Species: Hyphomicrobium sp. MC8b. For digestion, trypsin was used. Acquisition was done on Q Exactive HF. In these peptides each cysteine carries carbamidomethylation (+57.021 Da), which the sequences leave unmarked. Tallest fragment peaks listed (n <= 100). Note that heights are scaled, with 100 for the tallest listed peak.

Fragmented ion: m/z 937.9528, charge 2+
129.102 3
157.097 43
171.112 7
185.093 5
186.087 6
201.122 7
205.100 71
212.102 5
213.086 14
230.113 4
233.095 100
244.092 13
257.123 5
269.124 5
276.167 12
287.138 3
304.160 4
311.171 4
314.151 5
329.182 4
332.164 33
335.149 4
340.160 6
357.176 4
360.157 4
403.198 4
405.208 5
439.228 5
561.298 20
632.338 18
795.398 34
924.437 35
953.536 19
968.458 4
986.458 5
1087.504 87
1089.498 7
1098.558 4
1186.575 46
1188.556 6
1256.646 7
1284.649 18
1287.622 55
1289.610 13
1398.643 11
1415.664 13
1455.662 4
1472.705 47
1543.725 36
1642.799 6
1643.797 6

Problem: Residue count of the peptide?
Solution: Length: 17 residues.

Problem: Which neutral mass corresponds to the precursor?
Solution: With 1.00728 as the proton mass, (m/z − 1.00728) × 2 = 1873.891 Da.

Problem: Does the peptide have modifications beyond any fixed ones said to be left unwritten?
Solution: No, none.

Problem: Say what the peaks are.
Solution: y2 = 276.167 | y3 = 405.208 | y5 = 561.298 | y6 = 632.338 | y7 = 795.398 | y8 = 924.437 | y9 = 1087.504 | y10 = 1186.575 | y11 = 1287.622 | y12 = 1415.664 | y13 = 1472.705 | y14 = 1543.725 | y15 = 1642.799 | b2 = 233.095 | b3 = 332.164 | b4 = 403.198 | y12-NH3 = 1398.643 | y13-NH3 = 1455.662 | b3-H2O = 314.151 | a2 = 205.100 | internal GV-CO = 129.102 | internal GV = 157.097 | internal VA = 171.112 | internal GQ = 186.087 | internal TV = 201.122 | internal QT-H2O = 212.102 | internal QT = 230.113 | internal AGQ = 257.123 | internal QTV-H2O = 311.171 | internal QTV = 329.182 | internal AGVE = 357.176 | y15 13C = 1643.797

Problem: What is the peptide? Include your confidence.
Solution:
  TMVAGQTVYEYAGVERT 99%

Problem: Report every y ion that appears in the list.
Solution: y2, y3, y5, y6, y7, y8, y9, y10, y11, y12, y13, y14 and y15.

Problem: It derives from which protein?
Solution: Dihydroorotase (SAMN04488557_0978, A0A1I7N103, Hyphomicrobium facile), residues 427 to 443.